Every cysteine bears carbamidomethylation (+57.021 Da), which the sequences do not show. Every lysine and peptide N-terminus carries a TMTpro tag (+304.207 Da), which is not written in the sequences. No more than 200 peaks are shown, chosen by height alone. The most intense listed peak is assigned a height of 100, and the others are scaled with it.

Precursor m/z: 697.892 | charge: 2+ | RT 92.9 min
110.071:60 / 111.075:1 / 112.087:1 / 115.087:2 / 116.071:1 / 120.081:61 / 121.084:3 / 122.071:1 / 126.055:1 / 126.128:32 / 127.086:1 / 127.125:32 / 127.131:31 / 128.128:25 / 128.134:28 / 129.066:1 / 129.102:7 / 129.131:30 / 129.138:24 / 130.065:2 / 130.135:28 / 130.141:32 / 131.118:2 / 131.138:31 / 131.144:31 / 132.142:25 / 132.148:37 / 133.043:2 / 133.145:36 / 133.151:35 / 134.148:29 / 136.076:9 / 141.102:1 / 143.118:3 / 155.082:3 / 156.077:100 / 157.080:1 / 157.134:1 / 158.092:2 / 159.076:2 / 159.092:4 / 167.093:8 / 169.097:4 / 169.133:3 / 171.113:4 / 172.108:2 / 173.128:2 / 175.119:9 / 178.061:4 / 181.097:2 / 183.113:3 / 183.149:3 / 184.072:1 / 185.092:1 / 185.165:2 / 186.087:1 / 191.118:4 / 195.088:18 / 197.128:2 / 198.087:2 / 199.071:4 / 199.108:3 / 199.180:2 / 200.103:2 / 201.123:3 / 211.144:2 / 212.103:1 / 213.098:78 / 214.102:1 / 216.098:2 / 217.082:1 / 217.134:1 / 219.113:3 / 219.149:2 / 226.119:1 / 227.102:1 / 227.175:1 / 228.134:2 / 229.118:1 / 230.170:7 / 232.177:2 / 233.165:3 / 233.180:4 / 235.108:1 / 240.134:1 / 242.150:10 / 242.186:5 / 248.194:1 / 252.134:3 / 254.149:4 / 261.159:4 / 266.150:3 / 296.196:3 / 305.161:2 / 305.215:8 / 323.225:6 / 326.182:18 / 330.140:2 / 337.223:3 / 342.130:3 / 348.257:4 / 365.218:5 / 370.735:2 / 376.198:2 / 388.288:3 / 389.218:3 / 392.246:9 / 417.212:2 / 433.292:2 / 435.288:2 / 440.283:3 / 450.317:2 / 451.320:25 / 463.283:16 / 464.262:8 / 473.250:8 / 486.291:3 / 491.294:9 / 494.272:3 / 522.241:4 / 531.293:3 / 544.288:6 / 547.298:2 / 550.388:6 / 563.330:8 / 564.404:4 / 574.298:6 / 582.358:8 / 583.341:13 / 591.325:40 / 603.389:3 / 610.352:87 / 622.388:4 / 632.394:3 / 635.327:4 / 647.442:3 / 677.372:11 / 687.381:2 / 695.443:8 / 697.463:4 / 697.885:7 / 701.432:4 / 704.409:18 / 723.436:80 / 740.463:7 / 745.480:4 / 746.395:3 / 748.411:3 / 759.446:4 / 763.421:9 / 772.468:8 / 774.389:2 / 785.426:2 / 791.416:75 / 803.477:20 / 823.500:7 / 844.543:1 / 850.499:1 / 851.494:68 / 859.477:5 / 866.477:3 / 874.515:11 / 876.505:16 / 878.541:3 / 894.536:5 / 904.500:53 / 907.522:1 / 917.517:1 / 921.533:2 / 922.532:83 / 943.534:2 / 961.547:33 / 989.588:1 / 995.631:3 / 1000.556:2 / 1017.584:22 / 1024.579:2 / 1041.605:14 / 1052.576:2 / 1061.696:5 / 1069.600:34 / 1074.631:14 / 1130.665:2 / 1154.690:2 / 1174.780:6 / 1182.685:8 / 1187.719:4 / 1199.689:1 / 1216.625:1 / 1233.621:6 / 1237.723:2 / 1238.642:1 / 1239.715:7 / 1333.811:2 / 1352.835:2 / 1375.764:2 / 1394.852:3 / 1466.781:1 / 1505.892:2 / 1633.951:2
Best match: SAFLQAFLGH - 99%
Modified residues: only the fixed ones
Chemical formula: C60[13C]7H100N14[15N]2O16
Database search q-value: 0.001
Protein: Mitochondrial Rho GTPase 2 (Rhot2, Q7TSA0)
Precursor neutral mass: 1393.769 Da
Specificity: one end was not made by the enzyme
Ions assigned:
| m/z | ion |
|---|---|
| 156.077 | y1+ |
| 610.352 | b3+ |
| 922.532 | b6+ |
| 723.436 | b4+ |
| 213.098 | y2+ |
| 851.494 | b5+ |
| 120.081 | imm(F) |
| 110.071 | imm(H) |
| 132.148 | tag reporter |
| 133.145 | tag reporter |
| 133.151 | tag reporter |
| 1069.600 | b7+ |
| 127.125 | tag reporter |
| 130.141 | tag reporter |
| 126.128 | tag reporter |
| 131.144 | tag reporter |
| 127.131 | tag reporter |
| 131.138 | tag reporter |
| 129.131 | tag reporter |
| 134.148 | tag reporter |
| 128.134 | tag reporter |
| 130.135 | tag reporter |
| 132.142 | tag reporter |
| 128.128 | tag reporter |
| 129.138 | tag reporter |
| 326.182 | y3+ |
| 195.088 | y2-H2O+ |
| 463.283 | b2+ |
| 1041.605 | a7+ |
| 242.150 | internal LQ |
| 392.246 | b1+ |
| 582.358 | a3+ |
| 1182.685 | b8+ |
| 305.215 | whole tag |
| 473.250 | y4+ |
| 695.443 | a4+ |
| 1239.715 | b9+ |
| 823.500 | a5+ |
| 544.288 | y5+ |
| 894.536 | a6+ |
| 171.113 | internal LG |
| 191.118 | internal AF-CO |
| 261.159 | internal FL |
| 143.118 | internal LG-CO |
| 233.165 | internal FL-CO |
| 121.084 | imm(F) 13C |
| 219.113 | internal AF |
| 389.218 | internal FLQ |
| 200.103 | internal QA |
| 785.426 | y7+ |
| 1154.690 | a8+ |
| 1052.576 | b7-NH3+ |
| 435.288 | a2+ |
| 172.108 | internal QA-CO |
| 111.075 | imm(H) 13C |
| 157.080 | y1+ 13C |
| 214.102 | y2+ 13C |

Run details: Sample: Rattus norvegicus. The sample: material: hippocampus; time: young adult (8 weeks old at start); tmt mix: ethanol gavage and water gavage rats; fraction: 23. Proteolytic enzyme: trypsin. MS/MS acquired on Q Exactive HF.